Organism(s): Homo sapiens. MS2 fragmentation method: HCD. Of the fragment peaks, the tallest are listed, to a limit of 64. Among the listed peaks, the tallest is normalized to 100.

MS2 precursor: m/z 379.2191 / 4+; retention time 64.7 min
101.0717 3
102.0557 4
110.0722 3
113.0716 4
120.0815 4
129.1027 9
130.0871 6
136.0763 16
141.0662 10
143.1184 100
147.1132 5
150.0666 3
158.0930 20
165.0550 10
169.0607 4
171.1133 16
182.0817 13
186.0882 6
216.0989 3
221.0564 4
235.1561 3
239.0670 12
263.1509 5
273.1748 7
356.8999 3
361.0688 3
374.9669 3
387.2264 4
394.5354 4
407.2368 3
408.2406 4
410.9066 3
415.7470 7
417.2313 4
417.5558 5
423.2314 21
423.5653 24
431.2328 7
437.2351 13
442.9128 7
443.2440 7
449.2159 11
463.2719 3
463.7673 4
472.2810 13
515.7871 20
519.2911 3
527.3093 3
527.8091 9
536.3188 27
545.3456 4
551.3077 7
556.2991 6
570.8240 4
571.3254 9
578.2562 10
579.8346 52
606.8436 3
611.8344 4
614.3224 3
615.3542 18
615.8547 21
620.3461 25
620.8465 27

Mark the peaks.
- 143.1184: a2
- 579.8346: y9++
- 536.3188: y8++
- 615.8547: y10++ isotope
- 158.0930: int NA-CO
- 615.3542: y10++
- 171.1133: b2
- 571.3254: y9-NH3++
- 129.1027: y1-H2O
- 527.8091: y8-NH3++
- 273.1748: y4++
- 415.7470: y6++
- 186.0882: int NA
- 130.0871: y1-NH3
- 147.1132: y1
- 570.8240: y9-H2O++
- 102.0557: imm(E)
- 545.3456: y4
- 101.0717: imm(Q)
- 216.0989: int SQ
- 527.3093: y8-H2O++
- 407.2368: y6-NH3++
- 606.8436: y10-NH3++

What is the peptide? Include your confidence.
GLNASQIRELREK
P(correct): 0.99

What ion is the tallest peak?
The peak at m/z 143.1184 comes from a2, that is, the first 2 residues (GL), charge 1+, minus CO.

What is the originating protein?
Endoplasmin (HSP90B1, P14625), residues 60 to 72.

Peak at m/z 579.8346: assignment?
That peak, m/z 579.8346, is y9++: the last 9 residues (SQIRELREK), charge 2+.

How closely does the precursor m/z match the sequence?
+6.6 ppm, based on a calculated m/z of 379.2166.